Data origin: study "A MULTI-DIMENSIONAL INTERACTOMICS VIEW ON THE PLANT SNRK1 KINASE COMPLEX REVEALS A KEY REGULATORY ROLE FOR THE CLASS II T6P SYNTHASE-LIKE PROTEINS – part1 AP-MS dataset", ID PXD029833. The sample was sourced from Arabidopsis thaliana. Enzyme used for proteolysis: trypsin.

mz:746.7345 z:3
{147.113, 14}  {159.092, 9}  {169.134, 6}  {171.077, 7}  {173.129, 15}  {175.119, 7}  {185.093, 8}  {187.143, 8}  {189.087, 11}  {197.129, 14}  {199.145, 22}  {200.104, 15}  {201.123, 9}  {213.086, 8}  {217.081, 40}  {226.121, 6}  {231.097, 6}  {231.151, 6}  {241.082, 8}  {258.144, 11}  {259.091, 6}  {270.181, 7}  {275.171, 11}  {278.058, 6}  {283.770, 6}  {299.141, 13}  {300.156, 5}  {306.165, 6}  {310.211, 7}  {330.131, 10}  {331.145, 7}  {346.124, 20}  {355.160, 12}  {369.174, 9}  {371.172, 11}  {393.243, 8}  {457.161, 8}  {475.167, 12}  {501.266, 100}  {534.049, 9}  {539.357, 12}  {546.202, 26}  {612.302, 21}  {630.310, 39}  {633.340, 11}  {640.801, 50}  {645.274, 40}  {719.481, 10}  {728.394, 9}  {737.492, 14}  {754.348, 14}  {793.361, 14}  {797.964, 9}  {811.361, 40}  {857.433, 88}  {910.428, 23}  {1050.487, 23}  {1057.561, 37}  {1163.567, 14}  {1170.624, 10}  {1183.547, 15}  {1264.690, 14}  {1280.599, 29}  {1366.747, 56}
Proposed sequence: TDEEAVVKPVLTVNIEPEQK
Confidence: confident, 99%
Modified residues: none | Molecular formula: C98H164N24O35 | Calculated monoisotopic mass: 2237.1791 Da | Cleavages seen: 13 of 19 | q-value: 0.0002 | Neutral mass: 2237.182 Da | Order taken from the database: T1-D2, V7-K8, P9-V10, T12-V13, N14-I15, P17-E18
Fragment ions: y_1 147.113 | int. PV-CO 169.134 | int. TV-CO 173.129 | a_2 189.087 | int. PV 197.129 | int. VV 199.145 | int. TV 201.123 | b_2 217.081 | int. EE-CO 231.097 | int. EE-H2O 241.082 | y_2-NH3 258.144 | int. EE 259.091 | int. AVV 270.181 | y_2 275.171 | int. EAV 300.156 | int. PVL 310.211 | int. EEA 330.131 | b_3 346.124 | int. PEQ 355.160 | b_4-H2O 457.161 | b_4 475.167 | y_4 501.266 | b_5 546.202 | y_5-H2O 612.302 | y_5 630.310 | b_12-NH3^2 633.340 | b_6 645.274 | y_7 857.433 | y_9 1057.561 | y_10 1170.624 | b_12-H2O 1264.690 | y_12 1366.747